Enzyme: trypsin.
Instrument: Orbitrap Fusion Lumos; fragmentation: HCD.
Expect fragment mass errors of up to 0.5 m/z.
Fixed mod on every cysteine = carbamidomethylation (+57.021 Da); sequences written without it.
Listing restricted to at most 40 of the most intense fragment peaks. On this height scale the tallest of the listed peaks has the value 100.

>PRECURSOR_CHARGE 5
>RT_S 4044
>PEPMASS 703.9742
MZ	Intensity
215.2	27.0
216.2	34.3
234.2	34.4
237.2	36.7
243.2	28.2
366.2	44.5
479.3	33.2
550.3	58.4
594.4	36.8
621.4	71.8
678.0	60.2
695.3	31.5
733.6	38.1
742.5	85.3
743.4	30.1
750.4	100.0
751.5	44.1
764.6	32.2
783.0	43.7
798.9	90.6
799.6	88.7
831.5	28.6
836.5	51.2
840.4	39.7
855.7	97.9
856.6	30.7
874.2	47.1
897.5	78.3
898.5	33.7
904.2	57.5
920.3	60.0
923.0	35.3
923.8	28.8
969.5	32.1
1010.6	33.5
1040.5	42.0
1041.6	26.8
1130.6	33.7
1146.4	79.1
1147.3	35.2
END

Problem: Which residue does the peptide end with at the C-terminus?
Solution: Lysine, K.

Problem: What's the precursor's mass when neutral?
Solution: Taking the proton mass 1.00728 off the m/z and then multiplying by 5 gives 3514.835 Da.

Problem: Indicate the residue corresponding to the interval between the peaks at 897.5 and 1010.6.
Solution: Gap of 113.1 observed, consistent with residue mass 113.1 for leucine or isoleucine (L/I).

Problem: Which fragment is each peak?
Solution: y2 = 234.2, b2 = 237.2, b3 = 366.2, b4 = 479.3, b5 = 550.3, y5 = 594.4, b6 = 621.4, y13^2 = 742.5, b7 = 750.4, b7+i = 751.5, y20^3 = 764.6, b14^2 = 783.0, y22^3 = 836.5, y7 = 840.4, y15^2 = 855.7, y23^3 = 874.2, b8 = 897.5, b8+i = 898.5, b16^2 = 904.2, y16^2 = 920.3, y24^3 = 923.0, y8 = 969.5, b9 = 1010.6, y9 = 1040.5, y9+i = 1041.6, y20^2 = 1146.4

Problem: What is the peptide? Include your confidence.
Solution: VHELAAEFISKPQNLEILEGEKAEFVCSISK, 90%

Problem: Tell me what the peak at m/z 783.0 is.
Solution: The peak at m/z 783.0 is assigned to b14^2, which represents the first 14 residues (VHELAAEFISKPQN), charge 2+.

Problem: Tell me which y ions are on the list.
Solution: y2, y5, y7, y8, y9, y13, y15, y16, y20, y22, y23 and y24.